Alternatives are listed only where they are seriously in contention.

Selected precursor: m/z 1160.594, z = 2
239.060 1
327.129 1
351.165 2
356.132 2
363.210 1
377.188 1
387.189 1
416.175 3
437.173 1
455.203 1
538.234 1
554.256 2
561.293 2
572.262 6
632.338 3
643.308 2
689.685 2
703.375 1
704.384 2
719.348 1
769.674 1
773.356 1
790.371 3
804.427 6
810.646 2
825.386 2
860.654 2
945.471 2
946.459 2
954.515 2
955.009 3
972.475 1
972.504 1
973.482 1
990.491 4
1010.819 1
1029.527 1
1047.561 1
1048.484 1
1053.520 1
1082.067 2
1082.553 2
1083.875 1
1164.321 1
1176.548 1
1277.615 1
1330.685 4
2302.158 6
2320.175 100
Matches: {"ASQEGVAFTVGEVQITAAGAAGSAK": "90%"}
Share of listed intensity explained: 73% | Bonds covered: 10 of 24 | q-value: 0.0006 | Species: Caulobacter vibrioides | Order taken from the database: A1-E4, G5-V6, T9-V10, G11-E12, V13-I15, G19-K25
Peak identities: [(387.189, "int TVGE"), (416.175, "b4"), (554.256, "b6-H2O"), (561.293, "y7"), (572.262, "b6"), (632.338, "y8"), (643.308, "b7"), (703.375, "y9"), (773.356, "b8-NH3"), (790.371, "b8"), (804.427, "y10"), (972.475, "b10-H2O"), (973.482, "b10-H2O isotope"), (990.491, "b10"), (1176.548, "b12"), (1330.685, "y15"), (2320.175, "precursor")]

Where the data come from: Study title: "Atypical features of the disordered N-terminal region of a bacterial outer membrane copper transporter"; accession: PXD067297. The sample originates from Caulobacter vibrioides NA1000. Recorded for this sample: strain: NA1000; medium: PYE. Peptides were produced with trypsin as the protease. Instrument used: timsTOF Pro.